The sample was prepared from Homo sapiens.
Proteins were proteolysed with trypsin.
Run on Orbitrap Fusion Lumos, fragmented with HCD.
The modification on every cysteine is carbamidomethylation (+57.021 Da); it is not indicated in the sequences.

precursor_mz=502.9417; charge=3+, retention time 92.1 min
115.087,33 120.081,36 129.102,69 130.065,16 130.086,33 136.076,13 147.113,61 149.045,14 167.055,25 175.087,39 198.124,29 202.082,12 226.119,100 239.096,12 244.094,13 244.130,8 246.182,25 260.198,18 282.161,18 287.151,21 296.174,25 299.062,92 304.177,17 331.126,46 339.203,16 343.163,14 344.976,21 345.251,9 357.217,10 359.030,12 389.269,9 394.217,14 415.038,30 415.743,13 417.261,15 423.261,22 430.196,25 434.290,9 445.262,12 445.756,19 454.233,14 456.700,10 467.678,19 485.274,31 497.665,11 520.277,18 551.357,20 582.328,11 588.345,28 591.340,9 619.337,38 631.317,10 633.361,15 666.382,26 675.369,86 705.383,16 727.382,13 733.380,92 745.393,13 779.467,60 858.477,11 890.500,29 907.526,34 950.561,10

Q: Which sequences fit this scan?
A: FRLW(+15.99)NVSNEVVK - 0.90

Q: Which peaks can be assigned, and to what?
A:
  120.081 Imm-F
  129.102 y1-H2O
  130.086 y1-NH3
  147.113 y1
  246.182 y2
  287.151 b2-NH3
  304.177 b2
  331.126 SNE internal
  343.163 NEV internal
  345.251 y3
  389.269 a3
  417.261 b3
  430.196 VSNE internal
  591.340 a4
  619.337 b4
  631.317 b10++
  675.369 y6
  705.383 a5
  733.380 b5

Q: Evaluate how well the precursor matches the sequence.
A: That is an error of +2.8 ppm, since the calculated m/z is 502.9403.

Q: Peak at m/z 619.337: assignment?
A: m/z: 619.337 | Ion: b4 | Description: the first 4 residues (FRLW), charge 1+

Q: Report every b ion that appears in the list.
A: b2, b3, b4, b5 and b10.